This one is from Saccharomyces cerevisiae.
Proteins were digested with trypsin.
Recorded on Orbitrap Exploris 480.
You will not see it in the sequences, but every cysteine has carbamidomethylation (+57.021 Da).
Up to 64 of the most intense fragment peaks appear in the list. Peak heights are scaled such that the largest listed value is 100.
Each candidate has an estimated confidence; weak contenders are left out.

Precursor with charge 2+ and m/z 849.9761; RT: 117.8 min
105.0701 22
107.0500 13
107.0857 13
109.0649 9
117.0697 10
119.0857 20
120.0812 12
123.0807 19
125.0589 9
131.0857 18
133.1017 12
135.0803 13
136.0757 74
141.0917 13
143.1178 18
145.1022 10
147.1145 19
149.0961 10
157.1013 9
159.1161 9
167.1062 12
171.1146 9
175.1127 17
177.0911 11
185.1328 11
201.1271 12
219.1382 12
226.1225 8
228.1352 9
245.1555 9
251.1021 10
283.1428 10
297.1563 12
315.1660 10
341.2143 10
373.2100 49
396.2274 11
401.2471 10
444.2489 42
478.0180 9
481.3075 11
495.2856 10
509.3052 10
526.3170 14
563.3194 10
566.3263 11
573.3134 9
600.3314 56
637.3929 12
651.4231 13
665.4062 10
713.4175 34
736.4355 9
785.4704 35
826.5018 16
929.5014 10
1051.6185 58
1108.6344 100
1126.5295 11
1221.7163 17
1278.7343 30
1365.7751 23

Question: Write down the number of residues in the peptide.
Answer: Its length is 17 residues.

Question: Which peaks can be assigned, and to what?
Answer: 147.1145: y1+ +K, 373.2100: y3+ +PE, 444.2489: y4+ +A, 600.3314: y6+ +GV, 713.4175: y7+ +I, 826.5018: y8+ +L, 1051.6185: y10+ +PQ, 526.3170: y10++, 1108.6344: y11+ +G, 1221.7163: y12+ +L, 1278.7343: y13+ +G, 1365.7751: y14+ +S, 171.1146: b2+ +GL, 573.3134: b6-H2O+, 143.1178: a2+, 228.1352: int(GLG), 251.1021: int(YS), 283.1428: int(GPQ), 315.1660: int(SGLG), 396.2274: int(LGPQ), 509.3052: int(PQLIG), 136.0757: imm Y

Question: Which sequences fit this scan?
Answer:
1) GLYSGLGPQLIGVAPEK - 0.99